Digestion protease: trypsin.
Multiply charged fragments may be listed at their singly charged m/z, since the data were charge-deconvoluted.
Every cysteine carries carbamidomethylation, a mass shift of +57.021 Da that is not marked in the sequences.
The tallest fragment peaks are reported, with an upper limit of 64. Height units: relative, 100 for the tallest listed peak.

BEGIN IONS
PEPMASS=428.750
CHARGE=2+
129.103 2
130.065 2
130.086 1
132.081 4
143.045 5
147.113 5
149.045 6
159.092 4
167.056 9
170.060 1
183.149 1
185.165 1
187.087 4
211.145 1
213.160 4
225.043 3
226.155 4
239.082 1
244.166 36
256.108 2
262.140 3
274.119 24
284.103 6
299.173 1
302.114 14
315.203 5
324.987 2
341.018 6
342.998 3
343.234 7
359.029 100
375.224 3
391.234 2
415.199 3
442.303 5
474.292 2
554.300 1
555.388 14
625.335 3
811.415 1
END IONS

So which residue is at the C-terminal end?
Lysine [K].

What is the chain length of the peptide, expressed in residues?
7 residues long.

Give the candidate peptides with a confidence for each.
DWLVVPK
Certainty: 0.99

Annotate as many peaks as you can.
129.103 = y1-H2O+ | 130.086 = y1-NH3+ | 147.113 = y1+ | 159.092 = imm W | 226.155 = y2-H2O+ | 244.166 = y2+ | 274.119 = a2+ | 284.103 = b2-H2O+ | 302.114 = b2+ | 343.234 = y3+ | 415.199 = b3+ | 442.303 = y4+ | 555.388 = y5+

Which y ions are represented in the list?
y1, y2, y3, y4 and y5.

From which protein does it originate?
Cyclic GMP-AMP synthase-like receptor (LOC118261912, A0A2H1W736, Spodoptera frugiperda), residues 222 to 228 (shared; other genes: 1).